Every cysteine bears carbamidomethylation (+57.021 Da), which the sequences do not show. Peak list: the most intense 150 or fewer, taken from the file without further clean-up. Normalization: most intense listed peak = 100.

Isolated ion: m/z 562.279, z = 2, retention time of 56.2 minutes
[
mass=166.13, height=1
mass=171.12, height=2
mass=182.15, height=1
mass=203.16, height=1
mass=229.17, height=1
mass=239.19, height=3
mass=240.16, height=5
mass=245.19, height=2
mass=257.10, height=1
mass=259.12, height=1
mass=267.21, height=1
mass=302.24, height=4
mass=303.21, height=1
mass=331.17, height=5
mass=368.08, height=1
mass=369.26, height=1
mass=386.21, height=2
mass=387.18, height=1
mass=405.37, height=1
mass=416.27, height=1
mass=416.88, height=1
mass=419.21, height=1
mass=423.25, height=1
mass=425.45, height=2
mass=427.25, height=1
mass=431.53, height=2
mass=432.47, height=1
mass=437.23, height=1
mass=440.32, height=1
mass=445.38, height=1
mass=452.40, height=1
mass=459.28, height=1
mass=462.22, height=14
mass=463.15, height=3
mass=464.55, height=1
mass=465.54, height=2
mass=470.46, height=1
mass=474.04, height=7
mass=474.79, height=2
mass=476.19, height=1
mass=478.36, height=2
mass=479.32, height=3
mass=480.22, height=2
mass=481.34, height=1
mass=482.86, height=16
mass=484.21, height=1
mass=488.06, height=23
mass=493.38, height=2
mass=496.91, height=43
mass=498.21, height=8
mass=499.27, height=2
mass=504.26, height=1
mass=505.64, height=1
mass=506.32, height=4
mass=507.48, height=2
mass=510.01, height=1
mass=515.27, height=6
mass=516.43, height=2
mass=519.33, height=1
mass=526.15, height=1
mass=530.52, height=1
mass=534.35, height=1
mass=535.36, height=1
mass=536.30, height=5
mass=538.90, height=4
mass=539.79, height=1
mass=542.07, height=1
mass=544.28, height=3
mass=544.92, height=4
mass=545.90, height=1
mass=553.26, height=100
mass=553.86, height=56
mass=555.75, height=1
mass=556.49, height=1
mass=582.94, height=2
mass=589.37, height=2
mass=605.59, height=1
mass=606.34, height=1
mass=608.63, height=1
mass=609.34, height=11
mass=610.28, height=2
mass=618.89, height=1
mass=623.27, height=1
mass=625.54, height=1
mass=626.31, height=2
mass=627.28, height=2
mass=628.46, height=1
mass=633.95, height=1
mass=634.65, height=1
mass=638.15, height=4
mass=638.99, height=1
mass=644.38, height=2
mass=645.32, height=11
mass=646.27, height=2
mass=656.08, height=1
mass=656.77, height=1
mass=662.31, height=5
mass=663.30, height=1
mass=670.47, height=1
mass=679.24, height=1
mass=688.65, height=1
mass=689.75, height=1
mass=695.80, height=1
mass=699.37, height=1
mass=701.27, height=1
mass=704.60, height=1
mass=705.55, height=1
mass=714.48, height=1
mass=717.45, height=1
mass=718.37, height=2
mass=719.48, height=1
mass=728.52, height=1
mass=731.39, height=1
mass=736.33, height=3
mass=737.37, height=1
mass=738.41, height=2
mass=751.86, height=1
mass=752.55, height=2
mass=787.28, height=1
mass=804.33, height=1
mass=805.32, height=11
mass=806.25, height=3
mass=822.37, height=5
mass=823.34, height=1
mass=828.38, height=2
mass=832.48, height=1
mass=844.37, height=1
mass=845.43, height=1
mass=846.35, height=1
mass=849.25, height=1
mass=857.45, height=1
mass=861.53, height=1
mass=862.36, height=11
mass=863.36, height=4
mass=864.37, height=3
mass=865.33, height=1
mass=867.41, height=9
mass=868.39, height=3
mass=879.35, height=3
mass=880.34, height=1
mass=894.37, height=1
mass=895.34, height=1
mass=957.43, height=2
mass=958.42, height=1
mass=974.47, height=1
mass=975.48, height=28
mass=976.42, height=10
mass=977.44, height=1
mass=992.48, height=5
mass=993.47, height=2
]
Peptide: QKEEFCGLL
Confidence: confident
Runners-up: -
Share of listed intensity explained: 56%; Backbone bonds with an ion: 7 of 8; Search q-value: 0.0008; Protein's organism: Homo sapiens; Order not fixed by the main ion series: Q1-K2
Identified fragments: y2 245.19; y3 302.24; y4 462.22; y5 609.34; y7 867.41; b3 386.21; b4 515.27; b5 662.31; b6 822.37; b7 879.35; b8 992.48; b8++ 496.91; b2-H2O 239.19; b2-NH3 240.16; b4-NH3 498.21; b5-NH3 645.32; b6-NH3 805.32; b7-NH3 862.36; b8-NH3 975.48; precursor-H2O++ 553.26; y4 13C 463.15; b4-NH3 13C 499.27; b4 13C 516.43; y5 13C 610.28; b5-NH3 13C 646.27; b5 13C 663.30; b6-NH3 13C 806.25; b6 13C 823.34; b7-NH3 13C 863.36; y7 13C 868.39; b7 13C 880.34; b8-NH3 13C 976.42; b8 13C 993.47

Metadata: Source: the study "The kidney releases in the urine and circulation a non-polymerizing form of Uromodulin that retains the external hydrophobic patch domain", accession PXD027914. Biological source: Homo sapiens. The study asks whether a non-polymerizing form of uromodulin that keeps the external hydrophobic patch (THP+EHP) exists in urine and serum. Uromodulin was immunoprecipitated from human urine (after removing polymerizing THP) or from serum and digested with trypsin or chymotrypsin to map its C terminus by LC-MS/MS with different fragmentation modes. Experimental condition: method: Orbitrap Fusion Lumos, chymotrypsin digest, CID. Cleaved with chymotrypsin. Acquired with CID fragmentation. Expect fragment mass errors of up to 0.5 m/z.